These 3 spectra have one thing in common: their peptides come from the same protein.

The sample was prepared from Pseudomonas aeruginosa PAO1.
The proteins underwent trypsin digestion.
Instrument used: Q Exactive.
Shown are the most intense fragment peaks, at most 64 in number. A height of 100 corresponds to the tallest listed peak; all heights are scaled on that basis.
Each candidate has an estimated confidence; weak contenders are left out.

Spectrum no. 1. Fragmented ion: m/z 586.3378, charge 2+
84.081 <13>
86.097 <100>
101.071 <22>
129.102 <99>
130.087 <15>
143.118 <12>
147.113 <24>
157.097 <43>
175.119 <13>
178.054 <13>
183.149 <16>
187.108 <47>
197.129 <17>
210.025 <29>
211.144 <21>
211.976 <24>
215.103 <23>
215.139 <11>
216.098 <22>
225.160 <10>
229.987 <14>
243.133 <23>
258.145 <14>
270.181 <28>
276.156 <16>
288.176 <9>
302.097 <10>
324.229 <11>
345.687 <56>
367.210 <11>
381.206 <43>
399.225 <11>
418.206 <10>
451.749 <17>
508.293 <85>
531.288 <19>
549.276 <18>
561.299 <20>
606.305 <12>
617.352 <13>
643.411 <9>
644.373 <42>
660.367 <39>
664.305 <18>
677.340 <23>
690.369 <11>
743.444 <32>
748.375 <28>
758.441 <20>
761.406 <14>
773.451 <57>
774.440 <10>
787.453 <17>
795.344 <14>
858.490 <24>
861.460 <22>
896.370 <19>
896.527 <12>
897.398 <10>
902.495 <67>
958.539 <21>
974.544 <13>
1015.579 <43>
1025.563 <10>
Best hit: GVLELVREEK
Reliability: secure
Peak annotations: [(84.08, "immonium K-17"), (86.10, "immonium L/I"), (129.10, "a2"), (130.09, "y1-17"), (147.11, "y1"), (157.10, "b2"), (215.14, "internal LE-28"), (243.13, "internal LE"), (258.15, "y2-18"), (270.18, "b3"), (276.16, "y2"), (399.23, "b4"), (451.75, "y7^2+"), (508.29, "y8^2+"), (561.30, "y4"), (660.37, "y5"), (773.45, "y6"), (896.53, "b8"), (902.50, "y7"), (1015.58, "y8"), (1025.56, "b9")]
Probable co-eluting peptide: VPLLAATGMAAR [z=2] - y1 175.12, b2 197.13, y6 606.31, y7 677.34, y8 748.38, y9 861.46, y10 974.54

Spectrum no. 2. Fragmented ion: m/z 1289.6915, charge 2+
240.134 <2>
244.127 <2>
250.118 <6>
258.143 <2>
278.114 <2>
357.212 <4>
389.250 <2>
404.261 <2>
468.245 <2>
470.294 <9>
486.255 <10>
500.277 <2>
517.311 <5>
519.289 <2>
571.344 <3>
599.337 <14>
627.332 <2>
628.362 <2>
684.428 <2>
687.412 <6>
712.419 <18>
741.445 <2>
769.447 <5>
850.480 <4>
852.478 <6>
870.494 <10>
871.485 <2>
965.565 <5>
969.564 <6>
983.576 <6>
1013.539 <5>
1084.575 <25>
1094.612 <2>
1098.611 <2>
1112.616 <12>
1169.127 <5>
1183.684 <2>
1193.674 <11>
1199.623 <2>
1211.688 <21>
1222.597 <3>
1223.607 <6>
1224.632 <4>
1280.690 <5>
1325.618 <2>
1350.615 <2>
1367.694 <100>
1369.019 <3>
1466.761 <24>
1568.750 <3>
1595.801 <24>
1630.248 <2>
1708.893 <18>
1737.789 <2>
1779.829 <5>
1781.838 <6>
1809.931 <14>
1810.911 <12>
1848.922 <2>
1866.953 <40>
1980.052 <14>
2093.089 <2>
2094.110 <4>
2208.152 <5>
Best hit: IEKDLLGTLEVPADAYYGIQTLR
Reliability: secure
Peak annotations: [(240.13, "internal EK-18"), (244.13, "internal KD"), (258.14, "internal EK"), (357.21, "internal KDL"), (389.25, "y3"), (468.25, "b4-18"), (470.29, "internal KDLL"), (486.26, "b4"), (500.28, "y4-17"), (517.31, "y4"), (571.34, "a5"), (599.34, "b5"), (684.43, "a6"), (687.41, "y6"), (712.42, "b6"), (741.45, "a7"), (769.45, "b7"), (850.48, "y7"), (852.48, "b8-18"), (870.49, "b8"), (965.57, "b9-18"), (983.58, "b9"), (1013.54, "y8"), (1084.58, "y9"), (1094.61, "b10-18"), (1112.62, "b10"), (1183.68, "a11"), (1193.67, "b11-18"), (1211.69, "b11"), (1224.63, "y22-17^2+"), (1280.69, "precursor-18^2+"), (1367.69, "y12"), (1466.76, "y13"), (1595.80, "y14"), (1708.89, "y15"), (1809.93, "y16"), (1848.92, "y17-18"), (1866.95, "y17"), (1980.05, "y18"), (2208.15, "y20")]

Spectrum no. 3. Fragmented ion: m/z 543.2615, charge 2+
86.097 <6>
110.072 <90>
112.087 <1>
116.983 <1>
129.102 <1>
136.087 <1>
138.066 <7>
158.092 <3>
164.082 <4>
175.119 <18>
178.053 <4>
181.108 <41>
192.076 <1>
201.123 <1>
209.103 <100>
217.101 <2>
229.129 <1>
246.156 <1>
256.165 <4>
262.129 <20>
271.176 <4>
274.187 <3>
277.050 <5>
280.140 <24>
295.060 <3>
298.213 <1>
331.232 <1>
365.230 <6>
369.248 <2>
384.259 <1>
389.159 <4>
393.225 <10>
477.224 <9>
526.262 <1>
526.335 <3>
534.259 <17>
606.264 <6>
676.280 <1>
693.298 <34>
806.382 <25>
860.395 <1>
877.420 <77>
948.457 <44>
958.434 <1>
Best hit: HAAISEAC[Carbamidomethyl]AR
Reliability: secure
Peak annotations: [(86.10, "immonium L/I"), (110.07, "immonium H"), (112.09, "immonium R-17"), (158.09, "y1-17"), (175.12, "y1"), (181.11, "a2"), (201.12, "internal IS"), (209.10, "b2"), (229.13, "y2-17"), (246.16, "y2"), (256.17, "internal AAI"), (262.13, "b3-18"), (280.14, "b3"), (365.23, "a4"), (389.16, "y3-17"), (393.23, "b4"), (477.22, "y4"), (534.26, "precursor-18^2+"), (606.26, "y5"), (693.30, "y6"), (806.38, "y7"), (860.40, "y8-17"), (877.42, "y8"), (948.46, "y9")]

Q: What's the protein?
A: Aspartate ammonia-lyase (aspA, Q9HTD7).

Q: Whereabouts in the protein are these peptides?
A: IEKDLLGTLEVPADAYYGIQTLR (9-31), HAAISEACAR (75-84), GVLELVREEK (439-448).

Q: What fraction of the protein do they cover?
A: They cover 9% of the protein, 43 of its 474 residues.